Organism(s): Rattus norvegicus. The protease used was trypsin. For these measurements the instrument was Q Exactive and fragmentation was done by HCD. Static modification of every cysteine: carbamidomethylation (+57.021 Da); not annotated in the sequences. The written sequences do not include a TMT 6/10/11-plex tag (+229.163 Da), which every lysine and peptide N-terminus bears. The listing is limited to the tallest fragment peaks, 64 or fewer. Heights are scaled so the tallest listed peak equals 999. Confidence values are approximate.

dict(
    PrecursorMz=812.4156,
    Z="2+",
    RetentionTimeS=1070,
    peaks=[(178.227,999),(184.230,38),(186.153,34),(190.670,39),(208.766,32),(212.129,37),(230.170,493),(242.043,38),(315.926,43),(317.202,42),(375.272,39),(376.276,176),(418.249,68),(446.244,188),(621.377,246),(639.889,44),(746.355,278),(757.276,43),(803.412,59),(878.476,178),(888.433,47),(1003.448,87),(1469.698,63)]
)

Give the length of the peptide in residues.
Peptide length = 12 residues.

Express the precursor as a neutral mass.
Taking the proton mass 1.00728 off the m/z and then multiplying by 2 gives 1622.817 Da.

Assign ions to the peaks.
- cleaved tag, 230.170
- b5, 746.355
- y4, 621.377
- b2, 446.244
- y7, 878.476
- y1, 376.276
- b8, 1003.448
- a2, 418.249
- prec-18(2+), 803.412
- b7, 888.433
- b1, 317.202

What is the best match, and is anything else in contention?
SEANDAADSSAK - secure

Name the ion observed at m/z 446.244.
m/z: 446.244 | Ion: b2 | Description: the first 2 residues (SE), charge 1+

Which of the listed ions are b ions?
b1, b2, b5, b7 and b8.